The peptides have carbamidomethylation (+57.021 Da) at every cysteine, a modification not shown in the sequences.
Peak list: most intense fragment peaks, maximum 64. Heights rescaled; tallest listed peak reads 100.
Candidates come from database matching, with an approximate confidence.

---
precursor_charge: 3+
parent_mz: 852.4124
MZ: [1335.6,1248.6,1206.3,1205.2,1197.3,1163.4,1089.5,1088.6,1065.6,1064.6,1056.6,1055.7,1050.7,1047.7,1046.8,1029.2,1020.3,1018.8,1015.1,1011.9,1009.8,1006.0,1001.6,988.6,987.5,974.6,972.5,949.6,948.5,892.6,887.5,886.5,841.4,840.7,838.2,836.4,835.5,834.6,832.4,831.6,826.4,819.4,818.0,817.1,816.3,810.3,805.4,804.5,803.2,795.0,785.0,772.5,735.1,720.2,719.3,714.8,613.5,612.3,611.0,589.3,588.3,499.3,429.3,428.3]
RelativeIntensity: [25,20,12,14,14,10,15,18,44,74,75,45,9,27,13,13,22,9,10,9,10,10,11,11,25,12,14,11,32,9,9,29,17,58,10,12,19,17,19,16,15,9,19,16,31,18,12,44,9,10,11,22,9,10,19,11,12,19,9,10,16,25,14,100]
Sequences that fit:
- YSKDQNIVSNASCTTNCLAPLAK, high, 99%
Precursor error: -0.1 ppm
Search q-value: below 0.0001
Neutral mass: 2554.215 Da
Order not shown by the fragments: Y1-V8, S9-A11, P20-A22
Peak assignments: {"y4": 428.3, "y5": 499.3, "y7": 772.5, "y8": 886.5, "y9": 987.5, "y10": 1088.6, "y11": 1248.6, "y12": 1335.6, "y15++": 804.5, "b8": 948.5, "b11++": 611.0, "b14++": 785.0, "b15++": 835.5, "b16++": 892.6, "b17++": 972.5, "b18++": 1029.2, "b19++": 1064.6, "b22++": 1205.2, "b6-NH3": 719.3, "b7-NH3": 832.4, "b15-H2O++": 826.4, "b19-H2O++": 1055.7, "y4 isotope": 429.3, "b6-NH3 isotope": 720.2, "y8 isotope": 887.5, "b8 isotope": 949.6, "y9 isotope": 988.6, "y10 isotope": 1089.5}

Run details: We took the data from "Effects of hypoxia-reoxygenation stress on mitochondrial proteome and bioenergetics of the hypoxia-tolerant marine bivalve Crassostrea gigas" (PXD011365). Species sampled: Magallana gigas. The sample: material: gill mitochondria; extract: phosphoprotein-enriched mitochondrial proteins. Peptides were produced with trypsin as the protease. MS2 resolution: low (0.5 m/z tolerance).